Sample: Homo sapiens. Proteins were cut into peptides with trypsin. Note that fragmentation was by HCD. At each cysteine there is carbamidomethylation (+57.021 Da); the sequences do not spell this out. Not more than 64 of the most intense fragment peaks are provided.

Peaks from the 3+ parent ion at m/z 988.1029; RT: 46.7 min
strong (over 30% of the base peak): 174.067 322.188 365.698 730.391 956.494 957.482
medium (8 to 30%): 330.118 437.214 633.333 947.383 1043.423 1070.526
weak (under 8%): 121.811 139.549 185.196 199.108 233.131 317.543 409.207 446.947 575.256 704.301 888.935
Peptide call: M[Oxidation]LDQAENDLENSTTWQNPEPPVDFR
Match confidence: highly likely
Alternative assignments: n/a
Chemical formula: C126H188N34O47S
Theoretical neutral mass: 2961.3087 Da
Error: -7.4 ppm
Matched intensity: 69%
Bonds covered: 8 of 24
Observed mass: 2961.287 Da
Fragment matches:
| m/z | ion |
|---|---|
| 233.131 | a(2) |
| 322.188 | y(2) |
| 365.698 | y(6)^2 |
| 409.207 | int PPVD |
| 437.214 | y(3) |
| 575.256 | b(5) |
| 633.333 | y(5) |
| 704.301 | b(6) |
| 730.391 | y(6) |
| 956.494 | y(8) |
| 1070.526 | y(9) |